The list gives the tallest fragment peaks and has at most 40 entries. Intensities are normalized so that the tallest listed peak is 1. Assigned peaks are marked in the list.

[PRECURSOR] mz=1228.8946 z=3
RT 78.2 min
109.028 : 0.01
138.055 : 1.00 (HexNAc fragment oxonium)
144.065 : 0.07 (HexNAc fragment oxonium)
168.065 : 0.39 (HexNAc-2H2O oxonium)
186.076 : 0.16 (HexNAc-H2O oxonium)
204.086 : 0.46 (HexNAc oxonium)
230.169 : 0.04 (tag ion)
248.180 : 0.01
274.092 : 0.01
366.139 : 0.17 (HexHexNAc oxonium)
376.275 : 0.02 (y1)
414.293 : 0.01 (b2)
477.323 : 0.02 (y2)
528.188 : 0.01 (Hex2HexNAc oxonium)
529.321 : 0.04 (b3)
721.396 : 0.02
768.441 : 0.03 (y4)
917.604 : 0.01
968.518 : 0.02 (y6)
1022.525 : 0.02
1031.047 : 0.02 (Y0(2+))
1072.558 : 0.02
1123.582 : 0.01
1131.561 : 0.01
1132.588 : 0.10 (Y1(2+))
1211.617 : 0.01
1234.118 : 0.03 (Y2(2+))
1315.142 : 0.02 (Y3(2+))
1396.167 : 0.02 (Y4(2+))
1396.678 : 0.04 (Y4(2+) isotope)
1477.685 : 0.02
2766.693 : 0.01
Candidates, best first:
  (+229.16)-ALDN(+1622.58)SSLYAEYQTK(+229.16) isolated at M+1 - high
Modified residues: a TMT 6/10/11-plex tag on the N-terminus, an N-glycan of composition HexNAc4Hex5 on N4 and a TMT 6/10/11-plex tag on K14
Calculated mass: 3682.6648 Da
Intensity explained: 94%
Bonds covered: 6 of 13
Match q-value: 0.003
Precursor neutral mass: 3683.662 Da (M+1 peak)

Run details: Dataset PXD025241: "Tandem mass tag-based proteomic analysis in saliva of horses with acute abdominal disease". Sample origin: Equus caballus. Saliva collected by Salivette; acetone precipitation, DTT reduction, iodoacetamide alkylation, trypsin digestion, TMT 6-plex labelling with pooled internal standard; nano-LC (UltiMate 3000 RSLCnano) with Q Exactive Plus MS/MS. Protease for the digest: trypsin. Acquisition instrument: Q Exactive Plus.